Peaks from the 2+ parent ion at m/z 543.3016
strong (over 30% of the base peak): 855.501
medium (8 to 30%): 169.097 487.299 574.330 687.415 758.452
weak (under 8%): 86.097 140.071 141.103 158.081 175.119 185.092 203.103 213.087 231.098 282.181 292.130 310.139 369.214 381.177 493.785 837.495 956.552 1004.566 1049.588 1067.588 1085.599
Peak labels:
855.501	y8
574.330	y5
687.415	y6
758.452	y7
169.097	internal PA
487.299	y4
1085.599	prec
141.103	internal PA-CO
203.103	a2
185.092	internal SP
956.552	y9
282.181	internal PAI
381.177	b4-H2O
213.087	b2-H2O
310.139	b3-H2O
175.119	y1
231.098	b2
369.214	internal PAIS
86.097	imm(L/I)
837.495	y8-H2O
Suggested sequence: ETPAISPSKR - secure
Monoisotopic mass: 1084.5877 Da
Precursor mass error: +0.9 ppm
Backbone bonds with an ion: 7 of 9
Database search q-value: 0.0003
Protein match: Deoxyuridine 5'-triphosphate nucleotidohydrolase, mitochondrial (DUT, P33316)
Protein's organism: Homo sapiens
Observed mass: 1084.589 Da

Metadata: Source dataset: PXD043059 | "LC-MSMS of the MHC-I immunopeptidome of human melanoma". Organism(s): Homo sapiens. The sample: extract: MHC class I immunoprecipitated peptides. No protease was added before measurement. The mass spectrometer used for acquisition was orbitrap.